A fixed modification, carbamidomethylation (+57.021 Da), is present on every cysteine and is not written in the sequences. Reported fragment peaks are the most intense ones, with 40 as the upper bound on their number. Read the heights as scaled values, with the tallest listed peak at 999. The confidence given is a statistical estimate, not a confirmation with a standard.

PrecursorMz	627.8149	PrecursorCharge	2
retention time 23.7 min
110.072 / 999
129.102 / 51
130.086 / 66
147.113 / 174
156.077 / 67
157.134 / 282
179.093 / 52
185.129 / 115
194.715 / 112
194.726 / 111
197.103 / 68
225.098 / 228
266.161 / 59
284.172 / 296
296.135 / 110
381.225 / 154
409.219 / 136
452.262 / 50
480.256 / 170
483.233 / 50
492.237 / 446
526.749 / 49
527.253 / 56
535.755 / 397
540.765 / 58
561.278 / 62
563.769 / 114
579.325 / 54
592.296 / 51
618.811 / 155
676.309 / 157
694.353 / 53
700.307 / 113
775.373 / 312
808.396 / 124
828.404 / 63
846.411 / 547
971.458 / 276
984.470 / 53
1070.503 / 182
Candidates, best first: {"ALSHAVN[Deamidated]NYHK": 0.98}
Modifications: deamidation on N7 | Elemental formula: C55H83N17O17 | Precursor error: -0.0 ppm | Explained intensity: 88% | Precursor neutral mass: 1253.615 Da | Order not shown by the fragments: none
Peak identities: 110.072 (immonium H), 129.102 (y1-H2O), 130.086 (y1-NH3), 147.113 (y1), 157.134 (a2), 185.129 (b2), 197.103 (internal SH-CO), 225.098 (internal SH), 266.161 (y2-H2O), 284.172 (y2), 296.135 (internal SHA), 381.225 (a4), 409.219 (b4), 452.262 (a5), 480.256 (b5), 492.237 (y8^2), 526.749 (y9-H2O^2), 527.253 (y9-H2O^2 M+1), 535.755 (y9^2), 561.278 (y4), 579.325 (b6), 592.296 (y10^2), 618.811 (parent-H2O^2), 676.309 (y5), 694.353 (b7), 775.373 (y6), 808.396 (b8), 846.411 (y7), 971.458 (b9), 1070.503 (y9)

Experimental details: Organism: Homo sapiens. Sample conditions: extract: depleted plasma, basic reversed-phase peptide fraction; fraction: 4. Fragmentation | HCD.